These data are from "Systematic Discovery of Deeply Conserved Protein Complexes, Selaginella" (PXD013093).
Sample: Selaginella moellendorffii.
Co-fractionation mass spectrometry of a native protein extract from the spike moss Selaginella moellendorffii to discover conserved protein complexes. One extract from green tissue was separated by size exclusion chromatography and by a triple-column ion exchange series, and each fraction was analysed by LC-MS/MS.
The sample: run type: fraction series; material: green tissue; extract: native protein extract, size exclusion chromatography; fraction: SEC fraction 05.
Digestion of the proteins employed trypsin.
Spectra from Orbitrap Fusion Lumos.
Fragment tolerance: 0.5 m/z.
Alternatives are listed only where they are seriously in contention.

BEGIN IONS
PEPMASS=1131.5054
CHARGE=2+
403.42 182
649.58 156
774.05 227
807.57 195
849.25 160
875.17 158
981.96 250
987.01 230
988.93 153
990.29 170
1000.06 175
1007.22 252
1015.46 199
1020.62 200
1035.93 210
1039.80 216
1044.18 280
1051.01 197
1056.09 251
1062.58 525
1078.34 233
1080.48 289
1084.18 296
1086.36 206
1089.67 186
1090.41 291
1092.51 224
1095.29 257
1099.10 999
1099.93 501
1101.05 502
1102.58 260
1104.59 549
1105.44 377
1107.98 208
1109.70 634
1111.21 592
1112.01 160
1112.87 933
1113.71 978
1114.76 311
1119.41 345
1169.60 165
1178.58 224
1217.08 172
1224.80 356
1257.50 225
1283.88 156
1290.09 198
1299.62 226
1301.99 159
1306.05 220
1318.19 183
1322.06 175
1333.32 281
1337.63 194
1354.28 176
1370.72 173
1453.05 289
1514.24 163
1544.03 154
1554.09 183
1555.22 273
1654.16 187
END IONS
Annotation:
mz,ion
403.42,y3+
649.58,y5+
807.57,y7+
1109.70,y10+
1224.80,y11+
1337.63,y12+
1453.05,y13+
1554.09,y14+
1020.62,b9-H2O+
Top candidate: DSM(+15.99)LM(+15.99)VTDLDSTNGTFVNNR (prob. 0.90)
Theoretical neutral mass: 2260.9940 Da
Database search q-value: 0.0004
Neutral mass: 2260.996 Da